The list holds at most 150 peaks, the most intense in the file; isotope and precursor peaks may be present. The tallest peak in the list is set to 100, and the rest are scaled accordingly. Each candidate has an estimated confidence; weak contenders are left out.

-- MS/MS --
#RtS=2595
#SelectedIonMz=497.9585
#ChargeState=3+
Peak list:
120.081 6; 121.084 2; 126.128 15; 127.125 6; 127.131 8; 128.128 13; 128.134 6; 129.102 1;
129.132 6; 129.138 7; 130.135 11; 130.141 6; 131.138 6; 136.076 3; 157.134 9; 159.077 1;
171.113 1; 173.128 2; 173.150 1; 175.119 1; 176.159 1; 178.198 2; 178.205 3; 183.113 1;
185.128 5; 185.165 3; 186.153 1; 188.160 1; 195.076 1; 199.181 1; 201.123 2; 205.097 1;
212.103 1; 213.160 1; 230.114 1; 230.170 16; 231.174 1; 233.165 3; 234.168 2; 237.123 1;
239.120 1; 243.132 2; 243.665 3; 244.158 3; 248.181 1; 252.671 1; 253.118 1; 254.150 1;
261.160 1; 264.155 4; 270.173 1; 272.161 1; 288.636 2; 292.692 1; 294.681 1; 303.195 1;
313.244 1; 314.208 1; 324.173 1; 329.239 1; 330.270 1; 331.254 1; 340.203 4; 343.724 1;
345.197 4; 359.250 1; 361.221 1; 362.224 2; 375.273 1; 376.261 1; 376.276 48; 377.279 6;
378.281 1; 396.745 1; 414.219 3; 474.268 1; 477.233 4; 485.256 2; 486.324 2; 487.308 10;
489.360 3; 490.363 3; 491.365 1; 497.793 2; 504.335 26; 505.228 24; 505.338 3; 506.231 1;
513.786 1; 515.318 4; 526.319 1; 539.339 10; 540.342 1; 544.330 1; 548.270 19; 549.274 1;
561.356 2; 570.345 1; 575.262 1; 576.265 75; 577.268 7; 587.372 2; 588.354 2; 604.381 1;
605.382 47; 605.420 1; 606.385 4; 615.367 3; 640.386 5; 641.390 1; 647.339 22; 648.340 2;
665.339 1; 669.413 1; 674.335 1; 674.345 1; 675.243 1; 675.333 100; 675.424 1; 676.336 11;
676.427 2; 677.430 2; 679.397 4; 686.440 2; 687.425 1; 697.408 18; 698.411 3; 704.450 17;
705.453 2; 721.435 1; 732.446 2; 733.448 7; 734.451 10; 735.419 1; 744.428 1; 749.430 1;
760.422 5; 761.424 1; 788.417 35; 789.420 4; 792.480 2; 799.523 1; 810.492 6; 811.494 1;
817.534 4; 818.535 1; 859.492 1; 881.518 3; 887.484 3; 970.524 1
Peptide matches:
  [TMT6plex]-DC[Carbamidomethyl]AVIVTQK[TMT6plex] [very high]
Mods: a TMT 6/10/11-plex tag on the N-terminus, carbamidomethylation on C2 and a TMT 6/10/11-plex tag on K9; Elemental formula: C59[13C]8H116N14[15N]2O19S; Mass error: +0.3 ppm; Share of listed intensity explained: 77%; Cleavages seen: 8 of 8; From protein: Proteasome subunit alpha type-6 (Psma6, Q9QUM9); Protein positions: 46-54; Organism: Mus musculus; Measured neutral mass: 1490.854 Da; Residues the ladder does not order: none
Fragment ions:
  376.276 y1
  504.335 y2
  252.671 y2 2+
  605.382 y3
  303.195 y3 2+
  704.450 y4
  817.534 y5
  345.197 b1
  505.228 b2
  576.265 b3
  675.333 b4
  788.417 b5
  887.484 b6
  359.250 y1-NH3
  486.324 y2-H2O
  487.308 y2-NH3
  244.158 y2-NH3 2+
  587.372 y3-H2O
  588.354 y3-NH3
  294.681 y3-NH3 2+
  686.440 y4-H2O
  687.425 y4-NH3
  343.724 y4-H2O 2+
  799.523 y5-H2O
  970.524 b7-H2O
  477.233 a2
  548.270 a3
  647.339 a4
  760.422 a5
  859.492 a6
  171.113 int AV
  173.128 int VT-CO
  183.113 int VT-H2O
  185.165 int VI-CO
  201.123 int VT
  212.103 int TQ-H2O
  213.160 int VI
  230.114 int TQ
  314.208 int IVT
  230.170 tag ion
  126.128 tag reporter
  127.125 tag reporter
  127.131 tag reporter
  128.128 tag reporter
  128.134 tag reporter
  129.132 tag reporter
  129.138 tag reporter
  130.135 tag reporter
  130.141 tag reporter
  131.138 tag reporter
  231.174 tag ion iso1
  377.279 y1 iso1
  378.281 y1 iso2
  505.338 y2 iso1
  506.231 b2 iso1
  549.274 a3 iso1
  577.268 b3 iso1
  606.385 y3 iso1
  648.340 a4 iso1
  676.336 b4 iso1
  705.453 y4 iso1
  761.424 a5 iso1
  789.420 b5 iso1
  818.535 y5 iso1

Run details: organism=Mus musculus. Conditions of this sample: run type: fraction series; material: liver; genotype: Hlcs floxed; time: 24 h fasted; tmt mix: eGFP-injected control and iCre-injected Hlcs liver knockout; fraction: 3. Protease used: trypsin. Acquisition details: instrument Orbitrap Fusion Lumos, fragmentation HCD.